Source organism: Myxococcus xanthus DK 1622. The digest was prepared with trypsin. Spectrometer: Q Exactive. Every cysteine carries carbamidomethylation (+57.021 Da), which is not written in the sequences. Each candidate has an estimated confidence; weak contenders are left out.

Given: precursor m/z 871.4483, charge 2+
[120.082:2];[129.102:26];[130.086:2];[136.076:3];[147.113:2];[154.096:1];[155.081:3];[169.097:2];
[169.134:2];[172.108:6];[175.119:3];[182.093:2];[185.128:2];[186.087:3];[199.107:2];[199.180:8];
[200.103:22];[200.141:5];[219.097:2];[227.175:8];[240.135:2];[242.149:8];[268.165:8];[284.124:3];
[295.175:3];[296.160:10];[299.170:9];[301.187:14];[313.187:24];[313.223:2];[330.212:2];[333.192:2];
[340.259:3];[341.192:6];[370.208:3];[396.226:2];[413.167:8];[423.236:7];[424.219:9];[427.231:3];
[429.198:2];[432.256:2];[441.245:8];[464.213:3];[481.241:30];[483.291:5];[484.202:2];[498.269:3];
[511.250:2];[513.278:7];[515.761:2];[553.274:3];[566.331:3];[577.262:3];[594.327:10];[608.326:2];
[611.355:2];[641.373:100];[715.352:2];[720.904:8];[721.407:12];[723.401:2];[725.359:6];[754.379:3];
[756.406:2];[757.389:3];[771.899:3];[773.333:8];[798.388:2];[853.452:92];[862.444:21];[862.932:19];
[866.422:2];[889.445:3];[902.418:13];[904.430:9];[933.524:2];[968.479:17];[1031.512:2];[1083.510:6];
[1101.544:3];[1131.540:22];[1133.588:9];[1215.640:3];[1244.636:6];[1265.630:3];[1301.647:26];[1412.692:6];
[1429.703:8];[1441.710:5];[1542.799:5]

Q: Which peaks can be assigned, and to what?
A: 147.113 -> y1; 301.187 -> y3; 641.373 -> y6; 756.406 -> y7; 853.452 -> y8; 427.231 -> y8^2; 968.479 -> y9; 1131.540 -> y10; 1244.636 -> y11; 1301.647 -> y12; 1429.703 -> y13; 715.352 -> y13^2; 1542.799 -> y14; 771.899 -> y14^2; 200.103 -> b2; 313.187 -> b3; 441.245 -> b4; 498.269 -> b5; 611.355 -> b6; 889.445 -> b8; 1441.710 -> b13; 798.388 -> b15^2; 129.102 -> y1-H2O; 130.086 -> y1-NH3; 1412.692 -> y13-NH3; 182.093 -> b2-H2O; 295.175 -> b3-H2O; 296.160 -> b3-NH3; 423.236 -> b4-H2O; 424.219 -> b4-NH3; 481.241 -> b5-NH3; 594.327 -> b6-NH3; 757.389 -> b7-NH3; 1083.510 -> b10-H2O; 172.108 -> a2; 862.444 -> parent-H2O^2; 862.932 -> parent-NH3^2; 155.081 -> internal PG; 185.128 -> internal AL; 186.087 -> internal QG; 242.149 -> internal LQ; 299.170 -> internal LQG; 341.192 -> internal PSR; 370.208 -> internal ALQG; 553.274 -> internal PDPSR; 136.076 -> imm(Y)

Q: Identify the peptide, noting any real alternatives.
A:
1) QALQGLYDPDPSRPGK | 99%

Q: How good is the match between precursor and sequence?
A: Calculation gives m/z 871.4470, hence an error of +1.5 ppm.

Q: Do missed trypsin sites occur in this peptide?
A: No missed sites.

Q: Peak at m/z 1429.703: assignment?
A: At m/z 1429.703 the ion is y13, which denotes the last 13 residues (QGLYDPDPSRPGK), charge 1+.